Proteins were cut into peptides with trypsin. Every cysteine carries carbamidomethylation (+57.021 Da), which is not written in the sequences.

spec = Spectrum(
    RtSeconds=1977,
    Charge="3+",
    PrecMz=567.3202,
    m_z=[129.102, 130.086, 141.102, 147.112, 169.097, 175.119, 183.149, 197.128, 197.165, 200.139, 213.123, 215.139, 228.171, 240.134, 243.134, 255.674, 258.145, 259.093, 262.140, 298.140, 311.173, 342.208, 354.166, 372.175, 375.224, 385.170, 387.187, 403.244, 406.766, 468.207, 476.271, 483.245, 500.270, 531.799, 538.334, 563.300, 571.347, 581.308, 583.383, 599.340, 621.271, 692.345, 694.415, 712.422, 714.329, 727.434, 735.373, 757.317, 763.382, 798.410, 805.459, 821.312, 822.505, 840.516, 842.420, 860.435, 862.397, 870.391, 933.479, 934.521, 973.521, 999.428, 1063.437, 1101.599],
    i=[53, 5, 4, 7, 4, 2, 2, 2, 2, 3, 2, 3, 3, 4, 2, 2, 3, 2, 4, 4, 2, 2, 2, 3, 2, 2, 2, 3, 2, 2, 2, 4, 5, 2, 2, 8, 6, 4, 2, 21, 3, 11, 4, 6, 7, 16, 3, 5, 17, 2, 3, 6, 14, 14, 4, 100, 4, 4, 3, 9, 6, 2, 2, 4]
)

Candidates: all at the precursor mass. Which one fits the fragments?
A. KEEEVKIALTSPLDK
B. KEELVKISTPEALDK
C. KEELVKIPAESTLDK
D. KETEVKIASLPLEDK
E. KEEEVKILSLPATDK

Candidate C. Ion matches (b and y): 5 for A, 12 for B, 15 for C, 3 for D and 4 for E.

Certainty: 99%
Annotation: 129.102 y1-H2O; 130.086 y1-NH3; 141.102 internal-PA-CO; 147.112 y1; 169.097 internal-PA; 197.128 internal-TL-H2O; 215.139 internal-TL; 228.171 internal-VK; 240.134 b2-H2O; 243.134 internal-EL; 258.145 b2; 259.093 internal-EE; 262.140 y2; 298.140 internal-PAE; 354.166 internal-EEL-H2O; 372.175 internal-EEL; 375.224 y3; 385.170 internal-PAES; 387.187 b3; 476.271 y4; 483.245 b4-NH3; 500.270 b4; 563.300 y5; 571.347 a5; 599.340 b5; 692.345 y6; 727.434 b6; 763.382 y7; 822.505 b7-H2O; 840.516 b7; 842.420 y8-H2O; 860.435 y8; 973.521 y9